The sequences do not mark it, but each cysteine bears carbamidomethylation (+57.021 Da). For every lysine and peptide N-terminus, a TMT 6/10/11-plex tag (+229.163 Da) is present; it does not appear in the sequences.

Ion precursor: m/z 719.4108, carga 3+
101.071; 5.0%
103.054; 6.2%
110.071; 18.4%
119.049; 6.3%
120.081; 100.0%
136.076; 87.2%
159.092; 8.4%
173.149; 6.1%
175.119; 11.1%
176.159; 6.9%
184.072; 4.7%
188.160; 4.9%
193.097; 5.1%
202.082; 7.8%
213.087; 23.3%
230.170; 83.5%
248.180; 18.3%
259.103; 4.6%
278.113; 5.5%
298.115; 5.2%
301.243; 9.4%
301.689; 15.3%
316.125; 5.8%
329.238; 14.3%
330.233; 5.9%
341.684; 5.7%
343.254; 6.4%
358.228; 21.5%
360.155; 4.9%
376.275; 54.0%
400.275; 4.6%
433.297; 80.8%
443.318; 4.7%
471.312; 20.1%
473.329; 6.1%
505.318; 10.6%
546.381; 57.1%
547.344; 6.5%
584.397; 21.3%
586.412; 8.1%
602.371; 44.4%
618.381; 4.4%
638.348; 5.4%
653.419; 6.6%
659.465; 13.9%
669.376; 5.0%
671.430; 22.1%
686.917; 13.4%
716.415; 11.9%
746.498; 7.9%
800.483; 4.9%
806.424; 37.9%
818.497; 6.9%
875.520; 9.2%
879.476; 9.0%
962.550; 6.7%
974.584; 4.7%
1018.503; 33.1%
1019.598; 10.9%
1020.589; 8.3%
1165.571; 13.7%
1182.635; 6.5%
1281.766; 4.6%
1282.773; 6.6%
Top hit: QILSFGSGYGGNSLLGK
Estimated probability: 75%
Close rivals: QIISFGSGYGGNSLLGK 25%
The sequence fits with Ile and with Leu.
Precursor neutral mass: 2155.211 Da
Labelled peaks under the best match:
- y1, 376.275
- y2, 433.297
- y3, 546.381
- y4, 659.465
- y4^2+, 330.233
- y5, 746.498
- y8, 974.584
- b1, 358.228
- b2, 471.312
- b3, 584.397
- b4, 671.430
- b5, 818.497
- b6, 875.520
- b7, 962.550
- b9, 1182.635
- b4-H2O, 653.419
- b5-H2O, 800.483
- a2, 443.318
- int. NS-H2O, 184.072
- int. NS, 202.082
- int. GNS, 259.103
- int. GYG, 278.113
- int. GGNS, 316.125
- imm(Q), 101.071
- imm(F), 120.081
- imm(Y), 136.076
- whole tag, 230.170

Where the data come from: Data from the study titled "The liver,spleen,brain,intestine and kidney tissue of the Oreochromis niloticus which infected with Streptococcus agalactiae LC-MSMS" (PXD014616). Species: Oreochromis niloticus niloticus. The sample: fraction: 10. The digestion used trypsin. Instrument = Q Exactive; fragmentation = HCD.